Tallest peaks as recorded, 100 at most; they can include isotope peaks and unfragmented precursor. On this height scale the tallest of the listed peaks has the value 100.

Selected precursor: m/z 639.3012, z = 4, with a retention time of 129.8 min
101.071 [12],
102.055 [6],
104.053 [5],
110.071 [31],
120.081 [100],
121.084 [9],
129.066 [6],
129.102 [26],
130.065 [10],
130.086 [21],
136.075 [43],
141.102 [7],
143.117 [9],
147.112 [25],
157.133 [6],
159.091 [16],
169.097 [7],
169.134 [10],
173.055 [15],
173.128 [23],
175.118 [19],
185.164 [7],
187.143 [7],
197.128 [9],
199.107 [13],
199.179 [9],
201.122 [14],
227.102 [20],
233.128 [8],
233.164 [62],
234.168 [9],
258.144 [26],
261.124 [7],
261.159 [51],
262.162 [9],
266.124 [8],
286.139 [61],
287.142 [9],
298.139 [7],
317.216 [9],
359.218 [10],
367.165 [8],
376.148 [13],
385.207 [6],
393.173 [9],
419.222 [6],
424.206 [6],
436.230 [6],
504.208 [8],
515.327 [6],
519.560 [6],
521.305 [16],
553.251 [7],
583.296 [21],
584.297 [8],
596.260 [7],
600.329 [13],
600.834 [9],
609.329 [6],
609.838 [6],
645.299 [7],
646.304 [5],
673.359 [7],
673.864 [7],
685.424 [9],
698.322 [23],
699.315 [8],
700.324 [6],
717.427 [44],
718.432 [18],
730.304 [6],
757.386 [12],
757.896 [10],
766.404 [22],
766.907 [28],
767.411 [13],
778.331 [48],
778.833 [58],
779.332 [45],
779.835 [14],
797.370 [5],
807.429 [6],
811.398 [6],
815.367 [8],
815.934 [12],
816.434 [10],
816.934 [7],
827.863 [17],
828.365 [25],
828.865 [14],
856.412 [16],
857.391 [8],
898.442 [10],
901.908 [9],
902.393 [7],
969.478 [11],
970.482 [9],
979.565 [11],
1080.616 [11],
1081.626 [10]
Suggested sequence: LFNGGHM[+15.9949]VPM[+15.9949]DQPEASLDFFNR
Match confidence: high, 85%
Could also be: something unlisted (very low, 15%)
Elemental formula: C112H164N30O35S2
Theoretical neutral mass: 2553.1417 Da
Share of listed intensity explained: 27%
Backbone bonds with an ion: 8 of 21
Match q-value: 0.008
From protein: Carboxypeptidase (DASC09_019470, A0AAV5QJ30)
Residues: 517-538
Precursor neutral mass: 2553.176 Da
Residues the ladder does not order: L1-F2, N3-E14, F20-N21
Identified fragments: 101.071 = Imm-Q, 102.055 = Imm-E, 104.053 = Imm-M, 110.071 = Imm-H, 120.081 = Imm-F, 121.084 = Imm-F iso1, 175.118 = y1, 233.164 = a2, 234.168 = a2 iso1, 261.159 = b2, 262.162 = b2 iso1, 298.139 = int. PEA, 436.230 = y3, 583.296 = y4, 584.297 = y4 iso1, 698.322 = y5, 811.398 = y6, 898.442 = y7, 969.478 = y8, 970.482 = y8 iso1

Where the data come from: Digestion was done with trypsin. Fragment spectra were generated by HCD and measured on Q Exactive.